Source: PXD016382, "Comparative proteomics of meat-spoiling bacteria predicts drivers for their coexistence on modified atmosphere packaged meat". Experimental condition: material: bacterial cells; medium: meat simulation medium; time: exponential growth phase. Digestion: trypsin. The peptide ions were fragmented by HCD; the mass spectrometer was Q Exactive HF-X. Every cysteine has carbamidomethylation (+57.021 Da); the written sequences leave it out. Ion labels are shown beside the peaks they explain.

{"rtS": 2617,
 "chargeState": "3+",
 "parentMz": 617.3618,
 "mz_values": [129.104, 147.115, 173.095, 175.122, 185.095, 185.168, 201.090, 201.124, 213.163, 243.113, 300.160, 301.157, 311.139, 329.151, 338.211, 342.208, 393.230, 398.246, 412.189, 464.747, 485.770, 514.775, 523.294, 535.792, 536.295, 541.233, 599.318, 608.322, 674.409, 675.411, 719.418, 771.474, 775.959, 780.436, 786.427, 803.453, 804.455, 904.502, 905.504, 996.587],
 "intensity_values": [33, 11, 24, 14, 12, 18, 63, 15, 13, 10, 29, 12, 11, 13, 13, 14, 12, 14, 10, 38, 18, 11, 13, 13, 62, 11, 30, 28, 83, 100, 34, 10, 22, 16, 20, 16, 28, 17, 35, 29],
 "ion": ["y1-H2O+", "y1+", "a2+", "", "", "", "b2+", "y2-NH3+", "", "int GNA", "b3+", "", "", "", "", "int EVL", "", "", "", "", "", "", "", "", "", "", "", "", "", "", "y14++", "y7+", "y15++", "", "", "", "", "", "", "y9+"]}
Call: AEVLGNAAKPQPITELAK 0.90
Mods: none
Elemental formula: C82H140N22O26
Neutral mass: 1849.064 Da